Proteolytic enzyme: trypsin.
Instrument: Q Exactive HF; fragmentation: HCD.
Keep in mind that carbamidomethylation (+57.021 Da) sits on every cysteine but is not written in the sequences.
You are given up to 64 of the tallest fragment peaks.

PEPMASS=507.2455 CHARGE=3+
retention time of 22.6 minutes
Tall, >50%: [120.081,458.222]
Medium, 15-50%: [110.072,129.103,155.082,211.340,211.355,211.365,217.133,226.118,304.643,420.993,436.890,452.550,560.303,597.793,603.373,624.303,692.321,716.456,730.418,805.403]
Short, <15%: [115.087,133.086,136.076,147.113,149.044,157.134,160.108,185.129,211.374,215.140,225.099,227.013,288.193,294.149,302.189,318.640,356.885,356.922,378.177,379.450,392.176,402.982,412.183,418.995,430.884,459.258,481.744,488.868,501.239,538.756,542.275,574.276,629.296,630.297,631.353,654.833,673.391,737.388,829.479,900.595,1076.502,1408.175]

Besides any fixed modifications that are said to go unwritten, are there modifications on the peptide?
Yes - oxidation on M12.

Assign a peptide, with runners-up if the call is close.
FPQADSHLTTQM[+15.9949]K, almost certain

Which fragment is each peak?
147.11 (y1) | 294.15 (y2) | 624.30 (y5) | 737.39 (y6) | 1076.50 (y9) | 538.76 (y9(2+)) | 574.28 (y10(2+)) | 458.22 (y12(3+)) | 392.18 (b7(2+)) | 129.10 (y1-H2O) | 459.26 (y4-CH4SO) | 560.30 (y5-CH4SO) | 673.39 (y6-CH4SO) | 542.28 (y10-CH4SO(2+)) | 629.30 (y11-H2O(2+)) | 217.13 (a2) | 501.24 (p-H2O(3+)) | 412.18 (internal PQAD) | 110.07 (immonium H) | 120.08 (immonium F)
Probably co-isolated: HRPLVIITSNNEK (3+), giving 603.37 (b5) | 692.32 (y6) | 716.46 (b6) | 805.40 (y7)